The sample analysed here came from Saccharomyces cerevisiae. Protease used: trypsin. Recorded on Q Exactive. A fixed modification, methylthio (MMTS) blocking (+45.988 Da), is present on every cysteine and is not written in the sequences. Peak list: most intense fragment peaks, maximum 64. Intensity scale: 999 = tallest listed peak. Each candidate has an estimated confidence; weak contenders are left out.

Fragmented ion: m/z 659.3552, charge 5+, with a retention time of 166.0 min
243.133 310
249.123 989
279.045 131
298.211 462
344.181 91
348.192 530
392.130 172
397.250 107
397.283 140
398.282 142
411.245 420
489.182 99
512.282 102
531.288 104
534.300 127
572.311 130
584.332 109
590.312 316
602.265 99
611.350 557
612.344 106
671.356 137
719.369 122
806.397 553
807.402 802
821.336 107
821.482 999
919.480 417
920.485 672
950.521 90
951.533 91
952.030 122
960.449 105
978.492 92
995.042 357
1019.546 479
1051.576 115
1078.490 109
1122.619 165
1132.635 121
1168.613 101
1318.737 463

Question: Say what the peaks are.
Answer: [(397.25, "y3"), (512.28, "y4"), (611.35, "y5"), (821.48, "y7"), (411.25, "y7²⁺"), (950.52, "y8"), (1122.62, "y10"), (1318.74, "y12"), (951.53, "y17²⁺"), (995.04, "y18²⁺"), (1051.58, "y19²⁺"), (249.12, "b2"), (348.19, "b3"), (590.31, "b5"), (1078.49, "b9"), (919.48, "b16²⁺"), (572.31, "b5-H2O"), (243.13, "internal LE"), (279.05, "internal CE"), (392.13, "internal LCE"), (489.18, "internal EPLC"), (584.33, "internal PVHLH"), (602.27, "internal PLCEL"), (952.03, "y17²⁺ isotope")]

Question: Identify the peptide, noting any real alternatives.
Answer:
#1 TFVLEPLCELISPVHLHPVTAEPIVDHLK (prob. 99%)

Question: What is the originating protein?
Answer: Folic acid synthesis protein FOL1 (FOL1, P53848), residues 424 to 452.

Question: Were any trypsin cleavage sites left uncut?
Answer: No missed cleavages.